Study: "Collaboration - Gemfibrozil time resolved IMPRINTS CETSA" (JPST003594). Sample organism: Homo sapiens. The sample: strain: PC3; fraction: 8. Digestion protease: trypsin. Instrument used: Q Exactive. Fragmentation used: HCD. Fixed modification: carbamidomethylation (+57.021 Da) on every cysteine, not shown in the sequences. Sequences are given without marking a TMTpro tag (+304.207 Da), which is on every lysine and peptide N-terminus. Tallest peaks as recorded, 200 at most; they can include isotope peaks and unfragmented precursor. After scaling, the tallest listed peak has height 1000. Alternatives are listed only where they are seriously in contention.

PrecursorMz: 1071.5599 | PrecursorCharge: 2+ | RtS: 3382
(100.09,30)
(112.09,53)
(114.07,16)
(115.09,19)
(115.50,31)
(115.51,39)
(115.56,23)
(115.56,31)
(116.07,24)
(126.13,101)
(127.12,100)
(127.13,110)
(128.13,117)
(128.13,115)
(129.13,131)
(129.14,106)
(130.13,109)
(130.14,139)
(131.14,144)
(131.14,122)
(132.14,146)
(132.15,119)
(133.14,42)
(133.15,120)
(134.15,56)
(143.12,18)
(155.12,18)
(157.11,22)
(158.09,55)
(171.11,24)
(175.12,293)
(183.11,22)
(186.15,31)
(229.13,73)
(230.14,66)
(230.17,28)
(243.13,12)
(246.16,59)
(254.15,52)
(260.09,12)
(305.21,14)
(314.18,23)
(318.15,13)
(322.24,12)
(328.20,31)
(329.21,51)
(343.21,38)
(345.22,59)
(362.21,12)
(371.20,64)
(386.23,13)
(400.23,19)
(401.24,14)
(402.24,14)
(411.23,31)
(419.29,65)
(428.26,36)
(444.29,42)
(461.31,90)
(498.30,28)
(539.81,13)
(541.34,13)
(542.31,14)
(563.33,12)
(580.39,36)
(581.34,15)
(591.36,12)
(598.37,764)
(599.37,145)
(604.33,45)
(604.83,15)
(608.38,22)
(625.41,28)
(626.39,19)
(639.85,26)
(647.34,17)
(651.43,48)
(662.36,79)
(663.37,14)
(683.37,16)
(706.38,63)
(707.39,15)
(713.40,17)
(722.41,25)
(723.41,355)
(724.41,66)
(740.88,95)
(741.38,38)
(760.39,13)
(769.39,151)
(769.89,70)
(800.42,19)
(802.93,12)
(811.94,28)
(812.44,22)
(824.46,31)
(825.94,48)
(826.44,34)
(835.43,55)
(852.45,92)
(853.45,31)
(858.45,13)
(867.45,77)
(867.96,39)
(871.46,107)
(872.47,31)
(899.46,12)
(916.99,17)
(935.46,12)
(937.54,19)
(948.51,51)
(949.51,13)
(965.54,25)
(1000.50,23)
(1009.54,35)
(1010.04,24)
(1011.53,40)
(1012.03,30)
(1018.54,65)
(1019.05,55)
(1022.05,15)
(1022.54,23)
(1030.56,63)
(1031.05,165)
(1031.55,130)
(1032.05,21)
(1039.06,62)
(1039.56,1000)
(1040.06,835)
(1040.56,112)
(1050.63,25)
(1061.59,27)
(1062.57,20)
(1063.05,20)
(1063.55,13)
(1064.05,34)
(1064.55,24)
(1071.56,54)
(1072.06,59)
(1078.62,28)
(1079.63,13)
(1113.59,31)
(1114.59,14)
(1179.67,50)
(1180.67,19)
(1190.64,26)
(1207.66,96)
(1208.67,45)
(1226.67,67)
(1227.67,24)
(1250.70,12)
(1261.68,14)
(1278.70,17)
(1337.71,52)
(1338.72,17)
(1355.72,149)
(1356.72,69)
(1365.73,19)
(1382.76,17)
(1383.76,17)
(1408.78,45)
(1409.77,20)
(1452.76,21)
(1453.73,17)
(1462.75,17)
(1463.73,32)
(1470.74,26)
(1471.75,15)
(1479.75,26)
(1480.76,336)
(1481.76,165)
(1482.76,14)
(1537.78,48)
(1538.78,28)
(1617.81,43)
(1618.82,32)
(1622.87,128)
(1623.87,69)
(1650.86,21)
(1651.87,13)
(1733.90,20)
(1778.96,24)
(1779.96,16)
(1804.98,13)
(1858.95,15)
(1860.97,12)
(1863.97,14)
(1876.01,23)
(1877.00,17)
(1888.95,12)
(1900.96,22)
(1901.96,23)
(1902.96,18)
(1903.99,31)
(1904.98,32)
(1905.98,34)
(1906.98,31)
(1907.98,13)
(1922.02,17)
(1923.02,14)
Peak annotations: R-NH3 immonium (112.09), reporter ion (126.13), reporter ion (127.12), reporter ion (127.13), reporter ion (128.13), reporter ion (128.13), reporter ion (129.13), reporter ion (129.14), reporter ion (130.13), reporter ion (130.14), reporter ion (131.14), reporter ion (131.14), reporter ion (132.14), reporter ion (132.15), reporter ion (133.14), reporter ion (133.15), reporter ion (134.15), y1-H2O (157.11), y1-NH3 (158.09), y1 (175.12), y2-NH3 (229.13), y2 (246.16), internal SDG (260.09), tag ion (305.21), internal GIM[+15.9949] (318.15), y3-NH3 (328.20), y3 (345.22), y4-CH4SO (428.26), b1 (461.31), y5-CH4SO (541.34), a2 (580.39), b2-NH3 (591.36), y6-CH4SO (598.37), y6-CH4SO iso1 (599.37), b2 (608.38), b8²⁺ (639.85), y6 (662.36), y6 iso1 (663.37), b9²⁺ (683.37), b3-NH3 (706.38), b3-NH3 iso1 (707.39), y7-CH4SO (713.40), b3 (723.41), b3 iso1 (724.41), b10²⁺ (740.88), b10²⁺ iso1 (741.38), b11-H2O²⁺ (760.39), b11²⁺ (769.39), b11²⁺ iso1 (769.89), y8-CH4SO (800.42), a4 (824.46), b12²⁺ (825.94), b12²⁺ iso1 (826.44), b4-NH3 (835.43), b4 (852.45), b4 iso1 (853.45), y9-CH4SO (871.46), y9-CH4SO iso1 (872.47), b13²⁺ (899.46), y9 (935.46), a5 (937.54), b5-NH3 (948.51), b5-NH3 iso1 (949.51), b5 (965.54), y10-CH4SO (1000.50), prec-CH4SO²⁺ (1039.56), prec-CH4SO²⁺ iso1 (1040.06), prec-CH4SO²⁺ iso2 (1040.56), a6 (1050.63), b6-NH3 (1061.59), prec-NH3²⁺ (1063.05), prec-NH3²⁺ iso1 (1063.55), prec²⁺ (1071.56), prec²⁺ iso1 (1072.06), b6 (1078.62), b6 iso1 (1079.63), y11-CH4SO (1113.59), y11-CH4SO iso1 (1114.59), a7 (1179.67), a7 iso1 (1180.67), b7-NH3 (1190.64), b7 (1207.66), b7 iso1 (1208.67), y12-CH4SO (1226.67), y12-CH4SO iso1 (1227.67), a8 (1250.70), b8-NH3 (1261.68), b8 (1278.70), y13-CH4SO (1355.72), y13-CH4SO iso1 (1356.72), b9 (1365.73), a10 (1452.76), b10-H2O (1462.75), b10-NH3 (1463.73), y14-CH4SO (1470.74), y14-CH4SO iso1 (1471.75), b10 (1480.76), b10 iso1 (1481.76), b10 iso2 (1482.76), b11 (1537.78), b11 iso1 (1538.78), y15-CH4SO (1617.81), y15-CH4SO iso1 (1618.82), a12 (1622.87), a12 iso1 (1623.87), b12 (1650.86), b12 iso1 (1651.87), b13-CH4SO (1733.90)
Interpretation: RFDEILEASDGIM[+15.9949]VAR (confidence 0.99)
Chemical formula: C86[13C]7H153N23[15N]2O30S | Theoretical neutral mass: 2141.1111 Da | Share of listed intensity explained: 77% | Bonds covered: 15 of 15 | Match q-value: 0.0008 | Protein's organism: Homo sapiens